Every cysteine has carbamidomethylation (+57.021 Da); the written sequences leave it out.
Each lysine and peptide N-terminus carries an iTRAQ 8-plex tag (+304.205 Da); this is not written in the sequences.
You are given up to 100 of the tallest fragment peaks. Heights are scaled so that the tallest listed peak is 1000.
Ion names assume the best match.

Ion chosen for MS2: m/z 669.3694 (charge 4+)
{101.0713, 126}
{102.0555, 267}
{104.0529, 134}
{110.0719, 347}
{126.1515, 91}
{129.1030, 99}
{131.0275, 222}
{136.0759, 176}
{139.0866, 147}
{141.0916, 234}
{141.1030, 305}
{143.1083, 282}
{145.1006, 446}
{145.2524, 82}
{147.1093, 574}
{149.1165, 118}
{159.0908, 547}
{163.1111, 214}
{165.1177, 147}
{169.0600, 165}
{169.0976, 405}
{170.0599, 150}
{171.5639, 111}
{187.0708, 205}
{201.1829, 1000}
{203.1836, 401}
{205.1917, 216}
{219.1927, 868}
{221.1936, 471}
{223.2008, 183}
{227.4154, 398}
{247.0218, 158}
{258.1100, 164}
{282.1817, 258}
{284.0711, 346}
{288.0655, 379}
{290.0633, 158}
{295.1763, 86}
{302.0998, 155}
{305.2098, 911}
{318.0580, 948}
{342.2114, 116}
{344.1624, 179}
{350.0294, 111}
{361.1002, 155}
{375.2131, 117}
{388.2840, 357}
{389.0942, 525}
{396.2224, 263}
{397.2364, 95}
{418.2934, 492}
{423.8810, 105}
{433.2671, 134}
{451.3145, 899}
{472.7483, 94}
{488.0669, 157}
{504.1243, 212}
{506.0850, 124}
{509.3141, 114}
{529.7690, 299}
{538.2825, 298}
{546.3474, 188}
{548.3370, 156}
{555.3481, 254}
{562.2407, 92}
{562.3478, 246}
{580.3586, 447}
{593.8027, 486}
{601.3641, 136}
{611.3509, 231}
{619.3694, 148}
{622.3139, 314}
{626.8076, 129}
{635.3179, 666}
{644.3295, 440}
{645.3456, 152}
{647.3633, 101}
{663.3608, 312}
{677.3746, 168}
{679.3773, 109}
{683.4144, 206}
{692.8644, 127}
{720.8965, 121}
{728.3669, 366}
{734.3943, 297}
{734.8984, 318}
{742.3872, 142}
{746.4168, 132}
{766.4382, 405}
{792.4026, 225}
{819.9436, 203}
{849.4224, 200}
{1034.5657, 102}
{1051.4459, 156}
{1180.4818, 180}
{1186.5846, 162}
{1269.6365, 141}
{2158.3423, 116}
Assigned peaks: 451.3145 y1 | 580.3586 y2 | 766.4382 y3 | 418.2934 b1 | 555.3481 b2 | 683.4144 b3 | 342.2114 b3^2 | 472.7483 b5^2 | 529.7690 b6^2 | 1186.5846 b7 | 593.8027 b7^2 | 644.3295 b8^2 | 692.8644 b9^2 | 728.3669 b10^2 | 562.3478 y2-H2O | 375.2131 y3-NH3^2 | 601.3641 y7-H2O^2 | 1269.6365 b8-H2O | 635.3179 b8-H2O^2 | 282.1817 internal PAL | 396.2224 internal PALN | 101.0713 Imm-Q | 102.0555 Imm-E | 110.0719 Imm-H | 159.0908 Imm-W | 305.2098 cleaved tag
ID: IHQCTNQTPALNLLWEK (99%)
Chemical formula: C105[13C]14H192N32[15N]2O33S
Share of listed intensity explained: 34%

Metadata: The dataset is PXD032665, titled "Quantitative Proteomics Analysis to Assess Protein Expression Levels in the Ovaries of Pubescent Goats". The sample analysed here came from Capra hircus. Sample details: strain: Anhui white goat; material: ovary; itraq mix: prepubertal and pubertal ovaries. The proteins underwent trypsin digestion. Tandem mass spectra were obtained on Q Exactive HF.